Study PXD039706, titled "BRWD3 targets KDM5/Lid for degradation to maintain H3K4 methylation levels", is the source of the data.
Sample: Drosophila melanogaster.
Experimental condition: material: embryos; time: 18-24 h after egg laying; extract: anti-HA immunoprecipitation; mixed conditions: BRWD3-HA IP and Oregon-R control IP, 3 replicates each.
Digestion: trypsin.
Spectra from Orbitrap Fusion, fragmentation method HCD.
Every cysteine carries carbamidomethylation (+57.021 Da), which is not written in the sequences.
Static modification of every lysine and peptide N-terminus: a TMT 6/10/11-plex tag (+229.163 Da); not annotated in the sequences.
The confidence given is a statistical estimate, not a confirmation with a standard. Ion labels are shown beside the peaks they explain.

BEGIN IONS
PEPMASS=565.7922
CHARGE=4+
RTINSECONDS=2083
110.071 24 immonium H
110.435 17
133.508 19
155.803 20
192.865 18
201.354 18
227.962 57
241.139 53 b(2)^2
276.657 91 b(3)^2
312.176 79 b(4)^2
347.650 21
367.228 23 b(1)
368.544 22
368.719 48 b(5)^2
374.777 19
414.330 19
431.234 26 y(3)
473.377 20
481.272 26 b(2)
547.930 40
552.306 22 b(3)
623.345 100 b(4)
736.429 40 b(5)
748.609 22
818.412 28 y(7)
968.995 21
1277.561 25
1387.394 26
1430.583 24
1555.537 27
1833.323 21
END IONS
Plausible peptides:
1. HNAAIAATTSSSTSTAQQQR (probable)
Modifications: only the fixed ones | Backbone bonds with an ion: 7 of 19 | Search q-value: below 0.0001 | Organism: Drosophila melanogaster | Measured neutral mass: 2259.140 Da